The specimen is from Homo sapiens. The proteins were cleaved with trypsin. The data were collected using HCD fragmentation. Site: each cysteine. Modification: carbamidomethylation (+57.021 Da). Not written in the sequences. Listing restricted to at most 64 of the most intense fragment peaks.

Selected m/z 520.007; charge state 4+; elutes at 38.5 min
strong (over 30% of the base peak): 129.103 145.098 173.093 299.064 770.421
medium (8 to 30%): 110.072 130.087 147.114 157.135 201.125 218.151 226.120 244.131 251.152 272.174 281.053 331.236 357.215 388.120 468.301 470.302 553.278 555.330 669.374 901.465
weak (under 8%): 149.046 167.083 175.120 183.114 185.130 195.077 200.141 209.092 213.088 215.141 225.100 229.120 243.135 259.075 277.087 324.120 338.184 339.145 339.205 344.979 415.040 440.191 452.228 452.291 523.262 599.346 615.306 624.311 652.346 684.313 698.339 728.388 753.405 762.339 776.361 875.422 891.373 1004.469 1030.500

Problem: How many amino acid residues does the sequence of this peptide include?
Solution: Its length is 18 residues.

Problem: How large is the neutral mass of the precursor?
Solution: Computed: 2075.999 Da. Method: (m/z − 1.00728) × 4.

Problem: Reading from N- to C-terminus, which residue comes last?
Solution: Lysine [K].

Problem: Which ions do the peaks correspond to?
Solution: 110.072 immonium H, 129.103 y1-H2O, 130.087 y1-NH3, 145.098 a2, 147.114 y1, 157.135 AL-CO internal, 173.093 b2, 185.130 AL internal, 200.141 y2-H2O, 201.125 y2-NH3, 215.141 IE-CO internal, 218.151 y2, 225.100 SH internal, 229.120 LD internal, 243.135 IE internal, 244.131 DK internal, 251.152 HL internal, 259.075 EM[Oxidation]-H2O internal, 277.087 EM[Oxidation] internal, 331.236 y3, 338.184 SHL internal, 339.145 NSH internal, 357.215 LDK internal, 440.191 TNSH internal, 452.228 NSHL internal, 468.301 y4, 470.302 LDKI internal, 555.330 y5, 652.346 y6-NH3, 669.374 y6, 770.421 y7, 901.465 y8, 1030.500 y9

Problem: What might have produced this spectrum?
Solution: TALDKIEEM[Oxidation]EMTNSHLAK - 99%

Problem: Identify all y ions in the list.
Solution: y1, y2, y3, y4, y5, y6, y7, y8 and y9.

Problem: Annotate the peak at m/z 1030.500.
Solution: m/z 1030.500 is due to y9, that is, the last 9 residues (EMTNSHLAK), charge 1+.